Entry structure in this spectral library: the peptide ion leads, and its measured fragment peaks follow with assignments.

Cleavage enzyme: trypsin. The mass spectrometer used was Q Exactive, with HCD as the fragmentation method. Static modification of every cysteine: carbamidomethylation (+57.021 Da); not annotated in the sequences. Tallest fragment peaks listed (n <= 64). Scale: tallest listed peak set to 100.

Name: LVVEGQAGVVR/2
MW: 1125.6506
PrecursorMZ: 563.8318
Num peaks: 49
120.08 3
129.10 13
133.06 9
136.08 25
141.10 2
169.10 3
171.15 3
173.13 3
175.12 15 y(1)
183.15 2
185.09 2
185.15 3
185.17 55 a(2)
199.18 2
200.14 11
201.12 15 int(VE-CO)
213.09 4
213.16 55 b(2)
228.14 3 int(AGV)
229.12 13 int(VE)
246.16 2
274.19 2 y(2)
278.11 3
312.23 3 b(3)
320.16 4
342.20 2
360.20 10
364.16 3
430.28 15 y(4)
473.29 3
501.32 14 y(5)
529.26 4
560.28 3
616.30 3
629.37 4 y(6)
633.32 12
635.29 11
686.40 82 y(7)
710.43 7
715.36 3
734.36 3
796.38 13
797.40 10
805.38 5
815.44 72 y(8)
847.37 10
895.44 4
914.51 100 y(9)
1013.57 4 y(10)
Match confidence: very high, 99%

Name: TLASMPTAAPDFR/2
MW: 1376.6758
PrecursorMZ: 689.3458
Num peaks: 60
120.08 1 immonium F
129.10 4
130.07 2
130.09 1
136.08 6
159.08 1 int(AS)
159.09 5
169.10 1 int(AP)
173.13 10
175.12 2 y(1)
183.06 1
185.16 2
187.14 19 a(2)
188.07 7
199.18 1
201.12 2
205.10 5
215.14 20 b(2)
226.12 1 int(TAA-H2O)
228.13 4
244.13 1 int(TAA)
253.15 1
270.15 2 int(PTA)
272.16 2 int(LAS)
279.13 2
280.17 1
286.18 6 b(3)
287.18 1
302.12 2
302.17 1
306.14 2
322.19 27 y(2)
324.19 5
338.18 2
341.18 2 int(PTAA)
355.20 11 b(4)-H2O
373.16 1
373.21 6 b(4)
397.19 4
410.24 2
415.20 4
428.25 2
437.73 5 y(8)++
467.92 1
468.23 2
486.24 5 b(5)-H2O
517.24 2 y(4)-NH3
534.27 8 y(4)
560.28 1
567.26 1
605.31 5 y(5)
618.32 1
676.34 2 y(6)
751.35 5
777.39 5 y(7)
856.42 4 y(8)-H2O
874.44 100 y(8)
1005.48 9 y(9)
1092.51 14 y(10)
1163.56 14 y(11)
Match confidence: very high, 99%

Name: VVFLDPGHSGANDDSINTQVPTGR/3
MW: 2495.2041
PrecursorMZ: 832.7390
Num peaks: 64
120.08 10 immonium F
136.08 10
171.15 34 a(2)
175.12 6 y(1)
185.17 10
187.11 6
199.14 29 b(2)
201.12 3 int(SI)
213.16 7
216.10 6 int(NT)
233.17 7 int(FL-CO)
246.16 3
261.16 4 int(FL)
279.13 8
299.17 3
301.19 4
346.21 18 b(3)
376.19 13 int(FLD)
413.21 6 y(4)-NH3
428.22 4 y(8)-NH3++
430.24 100 y(4)
462.23 8
529.31 23 y(5)
560.28 13
574.32 7 b(5)
634.28 19
657.37 15 y(6)
659.35 3
686.35 3
733.35 8
736.31 7
742.40 3
758.41 20 y(7)
799.91 6
851.33 8
854.44 4 y(8)-H2O
855.44 10 y(8)-NH3
872.46 44 y(8)
874.45 4
878.46 3
884.91 8 y(17)++
891.41 3
921.97 36
952.95 9 y(19)-H2O++
953.45 20 y(19)-H2O++ isotope
961.95 39 y(19)++
971.51 19
972.01 34
985.54 9 y(9)
1007.03 14
1007.52 28
1019.47 7 y(20)++
1051.45 6
1064.06 3
1072.57 10 y(10)
1141.06 13
1149.54 11 y(22)++
1166.48 4
1187.60 7 y(11)
1493.66 8 b(15)-H2O
1512.71 6
1544.73 4 y(15)
1545.72 6
1624.74 3
Match confidence: very high, 99%

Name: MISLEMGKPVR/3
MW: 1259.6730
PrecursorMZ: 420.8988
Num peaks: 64
120.08 7
129.10 20
130.09 4
136.08 3
147.11 3
149.02 3
169.10 11
172.12 29
173.12 3
173.13 50 int(IS-CO)
175.12 14 y(1)
185.17 7
186.12 11 y(3)++
187.11 4
201.12 27 int(IS)
213.16 2
214.12 7
215.14 2 int(LE-CO)
217.14 77 a(2)
227.53 2
243.13 3 int(LE)
245.13 4 b(2)
260.20 9
282.18 14
283.14 2
296.20 6
297.16 2
312.13 2
330.17 16 int(SLE)
344.20 3 y(6)++
351.20 7
363.84 2
364.24 3
368.23 2
369.16 3
369.21 3
371.24 32 y(3)
372.15 7
385.22 3
399.72 12 y(7)-H2O++
408.73 11 y(7)++
428.29 60
432.20 2
465.27 8 y(8)++
480.72 3
481.74 2
482.30 3
497.15 3
499.34 4 y(4)
501.75 2
502.24 2
508.78 48 y(9)++
518.20 2
541.37 17
556.36 39 y(5)
565.33 14 y(10)++
628.41 100
687.40 48 y(6)
727.47 3
798.43 2 y(7)-H2O
816.44 44 y(7)
929.53 2 y(8)
1016.56 3 y(9)
1017.55 3
Match confidence: very high, 99%